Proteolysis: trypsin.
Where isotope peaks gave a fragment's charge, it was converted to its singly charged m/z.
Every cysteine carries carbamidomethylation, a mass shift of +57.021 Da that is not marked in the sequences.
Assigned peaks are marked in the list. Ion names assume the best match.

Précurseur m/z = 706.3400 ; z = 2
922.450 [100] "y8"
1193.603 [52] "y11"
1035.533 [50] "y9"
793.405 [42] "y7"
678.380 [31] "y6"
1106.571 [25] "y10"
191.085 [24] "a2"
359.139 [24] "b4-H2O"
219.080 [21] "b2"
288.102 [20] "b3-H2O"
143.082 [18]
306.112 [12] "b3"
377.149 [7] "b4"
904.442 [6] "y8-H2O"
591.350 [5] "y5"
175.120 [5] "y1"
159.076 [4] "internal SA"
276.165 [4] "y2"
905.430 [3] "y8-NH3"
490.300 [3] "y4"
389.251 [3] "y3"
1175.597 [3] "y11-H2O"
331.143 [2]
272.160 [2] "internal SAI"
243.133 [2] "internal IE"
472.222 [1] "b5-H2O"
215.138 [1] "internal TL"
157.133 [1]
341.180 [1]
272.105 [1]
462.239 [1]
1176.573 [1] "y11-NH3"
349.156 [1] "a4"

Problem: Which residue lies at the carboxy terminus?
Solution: Residue: arginine (R).

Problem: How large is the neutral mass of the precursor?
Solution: In daltons, 1410.665, from (m/z − 1.00728) × 2.

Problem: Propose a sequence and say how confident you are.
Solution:
1. SMSAIEDSTTLTR, confident, 99%